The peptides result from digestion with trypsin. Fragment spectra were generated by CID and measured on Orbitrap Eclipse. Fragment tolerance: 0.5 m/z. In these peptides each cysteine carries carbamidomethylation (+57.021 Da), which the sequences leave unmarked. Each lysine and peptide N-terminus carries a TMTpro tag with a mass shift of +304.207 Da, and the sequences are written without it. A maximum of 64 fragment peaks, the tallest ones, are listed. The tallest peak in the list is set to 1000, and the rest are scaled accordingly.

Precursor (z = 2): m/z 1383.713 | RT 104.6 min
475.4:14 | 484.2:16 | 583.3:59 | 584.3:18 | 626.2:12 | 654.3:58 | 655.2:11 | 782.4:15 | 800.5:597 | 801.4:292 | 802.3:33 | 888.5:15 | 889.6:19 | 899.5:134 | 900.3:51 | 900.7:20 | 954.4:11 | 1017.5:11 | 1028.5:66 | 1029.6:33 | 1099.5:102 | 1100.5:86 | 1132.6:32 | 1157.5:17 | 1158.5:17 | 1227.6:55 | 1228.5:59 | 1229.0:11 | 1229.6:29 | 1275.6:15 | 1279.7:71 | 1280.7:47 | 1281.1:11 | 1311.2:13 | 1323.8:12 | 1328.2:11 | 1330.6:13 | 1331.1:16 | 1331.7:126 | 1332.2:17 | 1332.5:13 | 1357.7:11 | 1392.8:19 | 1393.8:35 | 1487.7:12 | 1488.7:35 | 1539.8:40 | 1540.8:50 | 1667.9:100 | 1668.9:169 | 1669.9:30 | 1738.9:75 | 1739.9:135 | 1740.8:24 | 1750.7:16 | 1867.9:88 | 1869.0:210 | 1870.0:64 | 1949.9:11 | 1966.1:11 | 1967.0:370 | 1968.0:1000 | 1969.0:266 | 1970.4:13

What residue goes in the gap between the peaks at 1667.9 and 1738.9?
Delta = 71.0; match: alanine (A) (residue mass 71.0).

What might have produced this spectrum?
AVSLNVEDFIFQAEVPQEEVAQ (prob. 0.99)

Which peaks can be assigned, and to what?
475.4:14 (b2) | 484.2:16 (unassigned) | 583.3:59 (unassigned) | 584.3:18 (unassigned) | 626.2:12 (unassigned) | 654.3:58 (unassigned) | 655.2:11 (unassigned) | 782.4:15 (unassigned) | 800.5:597 (y7) | 801.4:292 (y7+i) | 802.3:33 (unassigned) | 888.5:15 (b6) | 889.6:19 (unassigned) | 899.5:134 (y8) | 900.3:51 (y8+i) | 900.7:20 (unassigned) | 954.4:11 (unassigned) | 1017.5:11 (unassigned) | 1028.5:66 (y9) | 1029.6:33 (y9+i) | 1099.5:102 (y10) | 1100.5:86 (y10+i) | 1132.6:32 (b8) | 1157.5:17 (unassigned) | 1158.5:17 (unassigned) | 1227.6:55 (y11) | 1228.5:59 (unassigned) | 1229.0:11 (unassigned) | 1229.6:29 (unassigned) | 1275.6:15 (unassigned) | 1279.7:71 (b9) | 1280.7:47 (b9+i) | 1281.1:11 (unassigned) | 1311.2:13 (unassigned) | 1323.8:12 (unassigned) | 1328.2:11 (unassigned) | 1330.6:13 (unassigned) | 1331.1:16 (unassigned) | 1331.7:126 (unassigned) | 1332.2:17 (unassigned) | 1332.5:13 (unassigned) | 1357.7:11 (unassigned) | 1392.8:19 (b10) | 1393.8:35 (unassigned) | 1487.7:12 (unassigned) | 1488.7:35 (unassigned) | 1539.8:40 (b11) | 1540.8:50 (unassigned) | 1667.9:100 (b12) | 1668.9:169 (unassigned) | 1669.9:30 (unassigned) | 1738.9:75 (b13) | 1739.9:135 (unassigned) | 1740.8:24 (unassigned) | 1750.7:16 (unassigned) | 1867.9:88 (b14) | 1869.0:210 (unassigned) | 1870.0:64 (unassigned) | 1949.9:11 (unassigned) | 1966.1:11 (unassigned) | 1967.0:370 (b15) | 1968.0:1000 (unassigned) | 1969.0:266 (unassigned) | 1970.4:13 (unassigned)

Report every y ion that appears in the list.
y7, y8, y9, y10 and y11.

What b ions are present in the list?
b2, b6, b8, b9, b10, b11, b12, b13, b14 and b15.